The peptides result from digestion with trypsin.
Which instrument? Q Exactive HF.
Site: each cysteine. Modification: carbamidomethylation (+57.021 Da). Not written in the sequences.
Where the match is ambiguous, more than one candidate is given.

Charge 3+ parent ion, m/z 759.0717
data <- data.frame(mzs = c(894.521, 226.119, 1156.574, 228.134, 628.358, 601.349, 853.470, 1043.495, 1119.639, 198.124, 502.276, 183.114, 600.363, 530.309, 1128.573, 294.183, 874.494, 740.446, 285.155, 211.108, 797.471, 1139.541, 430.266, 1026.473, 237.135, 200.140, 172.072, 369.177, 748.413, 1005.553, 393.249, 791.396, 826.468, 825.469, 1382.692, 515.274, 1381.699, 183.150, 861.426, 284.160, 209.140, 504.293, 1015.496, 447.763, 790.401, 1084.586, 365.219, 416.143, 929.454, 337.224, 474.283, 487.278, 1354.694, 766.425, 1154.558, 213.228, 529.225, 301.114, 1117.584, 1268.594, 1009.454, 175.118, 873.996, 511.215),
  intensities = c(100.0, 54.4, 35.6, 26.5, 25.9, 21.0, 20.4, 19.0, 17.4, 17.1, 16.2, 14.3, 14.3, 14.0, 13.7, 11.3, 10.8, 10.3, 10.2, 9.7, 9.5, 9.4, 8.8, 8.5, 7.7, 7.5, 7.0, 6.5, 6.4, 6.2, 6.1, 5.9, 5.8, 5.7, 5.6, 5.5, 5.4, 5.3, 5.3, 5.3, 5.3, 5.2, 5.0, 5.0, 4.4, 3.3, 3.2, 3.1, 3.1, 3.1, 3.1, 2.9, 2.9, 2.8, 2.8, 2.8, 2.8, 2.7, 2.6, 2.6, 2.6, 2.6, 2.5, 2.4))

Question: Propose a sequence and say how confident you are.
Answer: INGEDPGRGFLPQPGPIHVFK
Estimated confidence: 99%
Alternatives: none

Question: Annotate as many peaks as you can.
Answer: {"172.072": "int(NG)", "198.124": "int(PQ-28)", "200.140": "a2", "209.140": "int(HV-28)", "211.108": "b2-17", "226.119": "int(PQ)", "228.134": "b2", "237.135": "int(HV)", "285.155": "b3", "294.183": "y2", "301.114": "int(NGE)", "365.219": "int(PGPI)", "393.249": "y3", "416.143": "int(NGED)", "447.763": "y8^2", "474.283": "int(RGFL)", "502.276": "int(PGPIH)", "511.215": "b5-18", "515.274": "int(PGRGF)", "529.225": "b5", "530.309": "y4", "601.349": "int(PGPIHV)", "628.358": "int(PGRGFL)", "740.446": "y6", "797.471": "y7", "825.469": "y15^2", "873.996": "y16^2", "894.521": "y8", "1005.553": "y9-17", "1015.496": "a10", "1026.473": "b10-17", "1043.495": "b10", "1119.639": "y10", "1128.573": "a11", "1139.541": "b11-17", "1156.574": "b11", "1381.699": "b13", "1382.692": "b13 13C"}

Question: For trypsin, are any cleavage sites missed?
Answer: The number of missed sites is 1: after R8.